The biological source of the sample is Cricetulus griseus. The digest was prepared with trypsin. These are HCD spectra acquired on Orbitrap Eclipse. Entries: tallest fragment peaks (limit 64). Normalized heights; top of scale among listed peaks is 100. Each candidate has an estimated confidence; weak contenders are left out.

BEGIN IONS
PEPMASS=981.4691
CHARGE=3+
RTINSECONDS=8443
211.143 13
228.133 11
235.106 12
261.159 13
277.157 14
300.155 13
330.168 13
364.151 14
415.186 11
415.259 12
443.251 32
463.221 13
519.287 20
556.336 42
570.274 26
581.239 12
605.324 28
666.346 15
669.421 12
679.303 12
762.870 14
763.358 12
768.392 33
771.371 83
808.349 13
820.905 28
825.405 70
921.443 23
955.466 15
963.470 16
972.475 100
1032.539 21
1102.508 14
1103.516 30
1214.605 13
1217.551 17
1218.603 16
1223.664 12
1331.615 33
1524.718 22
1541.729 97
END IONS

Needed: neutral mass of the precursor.
2941.385 Da, which is the difference m/z − 1.00728 multiplied by 3.

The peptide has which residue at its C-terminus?
Arginine (R)

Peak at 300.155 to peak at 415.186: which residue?
For a gap of 115.031, the match is aspartate (D), with residue mass 115.027.

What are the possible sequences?
GIEDYFTLYAEVPLNNMFGYSTELR (secure)

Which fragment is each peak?
y8 (972.475), y13 (1541.729), y13^2 (771.371), y7 (825.405), y6 (768.392), y11 (1331.615), y9 (1103.516), y14^2 (820.905), y5 (605.324), b8-H2O (921.443), y13-NH3 (1524.718), y10 (1217.551), b9 (1102.508), internal YAE (364.151), b3 (300.155), b7-H2O (808.349), internal PL (211.143), internal YA (235.106), b4 (415.186), internal LN (228.133)